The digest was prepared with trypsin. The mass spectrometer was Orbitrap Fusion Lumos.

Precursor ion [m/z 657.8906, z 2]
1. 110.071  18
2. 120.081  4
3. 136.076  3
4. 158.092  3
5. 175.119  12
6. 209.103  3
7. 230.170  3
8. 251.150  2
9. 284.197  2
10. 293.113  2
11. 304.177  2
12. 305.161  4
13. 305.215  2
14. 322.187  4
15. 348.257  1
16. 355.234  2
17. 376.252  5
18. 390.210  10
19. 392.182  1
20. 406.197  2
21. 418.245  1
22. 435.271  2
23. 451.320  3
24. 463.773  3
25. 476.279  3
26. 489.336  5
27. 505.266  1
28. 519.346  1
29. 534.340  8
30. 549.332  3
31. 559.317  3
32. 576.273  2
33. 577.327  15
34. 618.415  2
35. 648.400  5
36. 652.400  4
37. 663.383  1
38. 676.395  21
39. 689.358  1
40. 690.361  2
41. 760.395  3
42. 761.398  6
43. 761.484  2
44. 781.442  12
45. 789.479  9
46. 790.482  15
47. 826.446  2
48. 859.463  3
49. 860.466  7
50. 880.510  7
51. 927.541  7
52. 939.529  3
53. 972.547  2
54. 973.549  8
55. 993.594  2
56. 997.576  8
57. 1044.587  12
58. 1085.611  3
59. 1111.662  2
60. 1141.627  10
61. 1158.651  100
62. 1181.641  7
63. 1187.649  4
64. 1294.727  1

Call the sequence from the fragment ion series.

Precursor: m/z 657.8906; charge: 2+; neutral mass: 1313.767 Da.

The y series is read from the C-terminus and starts from water plus a proton (19.018):
y1 175.119: +156.101 = R
y2 322.187: +147.068 = F
y3 435.271: +113.084 = L/I
y4 534.340: +99.069 = V
y5 663.383: +129.043 = E
y6 826.446: +163.063 = Y
y7 939.529: +113.083 = L/I
The last y ion falls 375.24 short of MH+, which corresponds to A with the terminal +304.21

Reading from the N-terminal end, the b series starts at a proton (1.007):
b1 376.252: +375.245 = A with the terminal +304.21
b2 489.336: +113.084 = L/I
b3 652.400: +163.064 = Y
b4 781.442: +129.042 = E
b5 880.510: +99.068 = V
b6 993.594: +113.084 = L/I
Beyond the last b ion, up to the whole peptide (MH+, less water): 303.17 = possibly F + R

The peptide that matches is [+304.2071]-AIYEVLFR, with a calculated mass of 1313.767 Da. Note that the steps do not separate L from I.

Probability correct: 99%
Fragment matches:
m/z 175.119: y1
m/z 322.187: y2
m/z 435.271: y3
m/z 534.340: y4
m/z 663.383: y5
m/z 826.446: y6
m/z 939.529: y7
m/z 376.252: b1
m/z 489.336: b2
m/z 652.400: b3
m/z 781.442: b4
m/z 880.510: b5
m/z 993.594: b6
m/z 158.092: y1-NH3
m/z 304.177: y2-H2O
m/z 305.161: y2-NH3
m/z 418.245: y3-NH3
m/z 348.257: a1
m/z 392.182: int YEV
m/z 406.197: int IYE
m/z 505.266: int IYEV
m/z 120.081: immonium F
m/z 136.076: immonium Y
m/z 305.215: tag ion
Probable second peptide in the scan: [+304.2071]-GNTVLHALVAIADNTR (3+), giving y3 390.210, b2 476.279, y5 576.273, b3 577.327, b4 676.395, y6 689.358, y7 760.395, b5 789.479, y8 859.463, y9 972.547, b7 997.576